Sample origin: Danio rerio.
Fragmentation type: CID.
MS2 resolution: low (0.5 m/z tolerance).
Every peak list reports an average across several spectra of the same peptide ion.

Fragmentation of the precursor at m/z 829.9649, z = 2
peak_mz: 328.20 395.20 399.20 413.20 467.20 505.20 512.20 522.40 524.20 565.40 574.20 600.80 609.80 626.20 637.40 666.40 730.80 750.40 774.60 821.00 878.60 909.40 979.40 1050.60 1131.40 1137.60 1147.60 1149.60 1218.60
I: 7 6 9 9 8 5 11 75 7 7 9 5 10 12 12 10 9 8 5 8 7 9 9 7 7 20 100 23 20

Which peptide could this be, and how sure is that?
VVEIAPATQLDPHLR
Probability: 0.99

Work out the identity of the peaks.
y4 522.40, y5 637.40, y6 750.40, y7 878.60, y8 979.40, y9 1050.60, y10 1147.60, y10(2+) 574.20, y11 1218.60, y11(2+) 609.80, y12(2+) 666.40, y13(2+) 730.80, b3 328.20, b5 512.20, b9 909.40, b11 1137.60, y4-NH3 505.20, y10-H2O(2+) 565.40, y11-H2O(2+) 600.80, a4 413.20, prec-H2O(2+) 821.00